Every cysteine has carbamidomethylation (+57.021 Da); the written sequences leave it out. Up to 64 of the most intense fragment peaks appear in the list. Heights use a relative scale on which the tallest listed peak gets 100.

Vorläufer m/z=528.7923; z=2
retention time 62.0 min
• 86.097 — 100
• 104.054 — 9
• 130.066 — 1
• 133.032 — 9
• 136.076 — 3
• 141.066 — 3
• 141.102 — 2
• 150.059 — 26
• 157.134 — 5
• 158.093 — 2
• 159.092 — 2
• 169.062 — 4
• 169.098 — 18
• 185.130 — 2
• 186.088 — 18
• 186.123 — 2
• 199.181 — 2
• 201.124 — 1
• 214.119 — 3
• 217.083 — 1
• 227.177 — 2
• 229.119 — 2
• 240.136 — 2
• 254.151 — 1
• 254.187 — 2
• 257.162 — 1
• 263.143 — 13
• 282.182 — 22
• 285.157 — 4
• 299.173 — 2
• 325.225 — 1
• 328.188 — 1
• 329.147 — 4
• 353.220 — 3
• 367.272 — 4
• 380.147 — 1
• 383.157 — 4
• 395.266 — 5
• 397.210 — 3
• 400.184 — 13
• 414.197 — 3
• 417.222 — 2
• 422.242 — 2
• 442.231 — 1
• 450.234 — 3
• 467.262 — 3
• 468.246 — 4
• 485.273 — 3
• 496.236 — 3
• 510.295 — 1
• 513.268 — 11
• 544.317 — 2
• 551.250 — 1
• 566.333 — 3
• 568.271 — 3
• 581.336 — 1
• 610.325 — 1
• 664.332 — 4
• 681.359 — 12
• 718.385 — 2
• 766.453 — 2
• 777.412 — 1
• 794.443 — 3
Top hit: ANVDIPAIIM, probability 0.99
Molecular formula: C47H81N11O14S
Monoisotopic mass: 1055.5685 Da
Mass error: +1.4 ppm
Backbone bonds with an ion: 8 of 9
Protein: Mannose-1-phosphate guanyltransferase (MPG1, Q4I1Y5)
Species: Gibberella zeae
Precursor neutral mass: 1055.570 Da
Order not shown by the fragments: A1-N2
Labelled peaks:
• 86.097 — 100 [Imm-L/I]
• 104.054 — 9 [Imm-M]
• 130.066 — 1 [none]
• 133.032 — 9 [none]
• 136.076 — 3 [none]
• 141.066 — 3 [none]
• 141.102 — 2 [int. PA-CO]
• 150.059 — 26 [y_1]
• 157.134 — 5 [int. AI-CO]
• 158.093 — 2 [a_2]
• 159.092 — 2 [none]
• 169.062 — 4 [b_2-NH3]
• 169.098 — 18 [int. PA]
• 185.130 — 2 [int. AI]
• 186.088 — 18 [b_2]
• 186.123 — 2 [int. NV-CO]
• 199.181 — 2 [int. II-CO]
• 201.124 — 1 [int. DI-CO]
• 214.119 — 3 [int. NV]
• 217.083 — 1 [none]
• 227.177 — 2 [int. II]
• 229.119 — 2 [int. DI]
• 240.136 — 2 [none]
• 254.151 — 1 [none]
• 254.187 — 2 [none]
• 257.162 — 1 [a_3]
• 263.143 — 13 [y_2]
• 282.182 — 22 [int. IPA]
• 285.157 — 4 [b_3]
• 299.173 — 2 [none]
• 325.225 — 1 [none]
• 328.188 — 1 [int. VDI]
• 329.147 — 4 [int. NVD]
• 353.220 — 3 [none]
• 367.272 — 4 [none]
• 380.147 — 1 [none]
• 383.157 — 4 [b_4-NH3]
• 395.266 — 5 [int. IPAI]
• 397.210 — 3 [int. DIPA]
• 400.184 — 13 [b_4]
• 414.197 — 3 [none]
• 417.222 — 2 [none]
• 422.242 — 2 [none]
• 442.231 — 1 [int. NVDI]
• 450.234 — 3 [none]
• 467.262 — 3 [none]
• 468.246 — 4 [none]
• 485.273 — 3 [a_5]
• 496.236 — 3 [none]
• 510.295 — 1 [none]
• 513.268 — 11 [b_5]
• 544.317 — 2 [y_5]
• 551.250 — 1 [none]
• 566.333 — 3 [none]
• 568.271 — 3 [none]
• 581.336 — 1 [none]
• 610.325 — 1 [b_6]
• 664.332 — 4 [b_7-NH3]
• 681.359 — 12 [b_7]
• 718.385 — 2 [none]
• 766.453 — 2 [a_8]
• 777.412 — 1 [b_8-NH3]
• 794.443 — 3 [b_8]

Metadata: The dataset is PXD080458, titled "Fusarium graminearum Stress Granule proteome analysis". This sample is of Fusarium graminearum origin. Conditions of this sample: extract: stress granule-enriched fraction. Proteolytic enzyme: trypsin. What were the spectra measured on? Q Exactive.